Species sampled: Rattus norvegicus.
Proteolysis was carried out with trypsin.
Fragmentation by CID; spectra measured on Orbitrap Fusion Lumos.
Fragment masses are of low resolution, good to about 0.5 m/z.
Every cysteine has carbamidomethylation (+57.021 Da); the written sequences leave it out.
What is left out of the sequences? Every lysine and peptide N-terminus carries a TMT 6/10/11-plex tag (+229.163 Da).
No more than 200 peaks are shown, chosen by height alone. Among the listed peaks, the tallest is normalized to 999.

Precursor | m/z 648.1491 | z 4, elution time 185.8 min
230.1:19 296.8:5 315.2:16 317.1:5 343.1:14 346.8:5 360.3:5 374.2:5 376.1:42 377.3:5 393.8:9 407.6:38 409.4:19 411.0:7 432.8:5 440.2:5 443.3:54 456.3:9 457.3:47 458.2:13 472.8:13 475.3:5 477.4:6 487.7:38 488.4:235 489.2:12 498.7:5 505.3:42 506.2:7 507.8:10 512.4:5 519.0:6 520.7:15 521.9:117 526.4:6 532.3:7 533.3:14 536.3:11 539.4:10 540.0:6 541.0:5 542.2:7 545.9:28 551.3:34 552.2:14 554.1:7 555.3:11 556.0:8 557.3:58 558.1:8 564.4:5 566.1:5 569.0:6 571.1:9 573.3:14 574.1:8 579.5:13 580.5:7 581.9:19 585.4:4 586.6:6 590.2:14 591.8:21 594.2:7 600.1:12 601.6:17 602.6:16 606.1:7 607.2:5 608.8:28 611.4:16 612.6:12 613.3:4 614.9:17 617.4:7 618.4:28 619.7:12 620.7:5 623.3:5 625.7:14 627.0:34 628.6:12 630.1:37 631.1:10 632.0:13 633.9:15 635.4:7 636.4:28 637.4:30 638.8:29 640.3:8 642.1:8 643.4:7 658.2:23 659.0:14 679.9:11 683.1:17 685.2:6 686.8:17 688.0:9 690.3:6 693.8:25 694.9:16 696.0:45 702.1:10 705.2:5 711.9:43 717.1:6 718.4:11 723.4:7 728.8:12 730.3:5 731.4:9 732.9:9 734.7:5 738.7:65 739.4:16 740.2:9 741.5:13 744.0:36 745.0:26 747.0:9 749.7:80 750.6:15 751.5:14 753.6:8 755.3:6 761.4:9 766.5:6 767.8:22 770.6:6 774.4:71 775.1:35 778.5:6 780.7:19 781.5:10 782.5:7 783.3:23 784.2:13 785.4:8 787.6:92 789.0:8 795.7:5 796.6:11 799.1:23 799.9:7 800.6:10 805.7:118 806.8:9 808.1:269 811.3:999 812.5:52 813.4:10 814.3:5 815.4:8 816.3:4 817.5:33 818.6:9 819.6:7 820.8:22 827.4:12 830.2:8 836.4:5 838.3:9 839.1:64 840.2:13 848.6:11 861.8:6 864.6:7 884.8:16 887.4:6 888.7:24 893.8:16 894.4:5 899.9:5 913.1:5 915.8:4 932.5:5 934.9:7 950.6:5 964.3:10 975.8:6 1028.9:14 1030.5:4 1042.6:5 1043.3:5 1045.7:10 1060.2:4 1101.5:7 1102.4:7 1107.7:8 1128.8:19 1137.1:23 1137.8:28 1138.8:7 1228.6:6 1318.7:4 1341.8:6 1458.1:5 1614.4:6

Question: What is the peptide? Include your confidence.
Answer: LNKVEACLLDKLEK
How sure: 0.99

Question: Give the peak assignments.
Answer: 376.1 (y1+), 377.3 (y1+ isotope), 457.3 (b2+), 458.2 (b2+ isotope), 488.4 (y4++ or y2-NH3+), 505.3 (y2+), 506.2 (y2+ isotope), 521.9 (b5++), 545.9 (y5++), 557.3 (b6++), 618.4 (y3+), 637.4 (b7++), 693.8 (b8++), 711.9 (y12+++), 749.7 (y13+++), 774.4 (y9++), 799.1 (b10-H2O++), 808.1 (b10++), 839.1 (y10++), 888.7 (y11++)

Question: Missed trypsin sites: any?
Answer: The peptide has 2, after K3 and K11.

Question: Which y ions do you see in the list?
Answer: y1, y2, y3, y5, y9, y10, y11, y12 and y13.